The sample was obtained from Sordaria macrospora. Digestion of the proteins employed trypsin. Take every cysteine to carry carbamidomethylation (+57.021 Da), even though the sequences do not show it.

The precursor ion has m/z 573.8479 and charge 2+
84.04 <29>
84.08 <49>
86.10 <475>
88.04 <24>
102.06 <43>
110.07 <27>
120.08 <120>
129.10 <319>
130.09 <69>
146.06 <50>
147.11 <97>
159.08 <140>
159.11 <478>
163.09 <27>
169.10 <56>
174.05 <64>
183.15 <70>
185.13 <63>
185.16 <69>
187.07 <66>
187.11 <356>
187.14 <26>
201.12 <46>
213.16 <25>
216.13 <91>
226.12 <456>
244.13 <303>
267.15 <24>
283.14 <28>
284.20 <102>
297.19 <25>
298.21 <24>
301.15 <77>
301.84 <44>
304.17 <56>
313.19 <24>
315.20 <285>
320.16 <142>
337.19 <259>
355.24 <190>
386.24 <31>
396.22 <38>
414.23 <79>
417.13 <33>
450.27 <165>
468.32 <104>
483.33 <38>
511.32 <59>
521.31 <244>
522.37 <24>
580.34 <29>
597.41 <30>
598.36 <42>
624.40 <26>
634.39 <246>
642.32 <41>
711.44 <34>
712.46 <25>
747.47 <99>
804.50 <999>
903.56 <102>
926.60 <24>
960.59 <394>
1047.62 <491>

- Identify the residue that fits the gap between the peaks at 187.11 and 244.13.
  A difference of 57.02 is observed; it matches glycine (G), residue mass 57.02.

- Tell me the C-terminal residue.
  Lysine, K.

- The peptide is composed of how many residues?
  It has 11 residues.

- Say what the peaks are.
  K-NH3 immonium 84.08, L/I immonium 86.10, y1-H2O 129.10, y1-NH3 130.09, y1 147.11, a2 159.11, b2-H2O 169.10, LA internal 185.13, b2 187.11, a3 216.13, b3-H2O 226.12, b3 244.13, GLL internal 284.20, LLA internal 298.21, SGVG internal 301.15, LW(kyn) internal 304.17, y2-NH3 320.16, y2 337.19, GLLA internal 355.24, y3 450.27, y4 521.31, y5 634.39, y6 747.47, y7 804.50, y8 903.56, y9 960.59, y10 1047.62

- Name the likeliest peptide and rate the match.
  VSGVGLLALW(kyn)K - 90%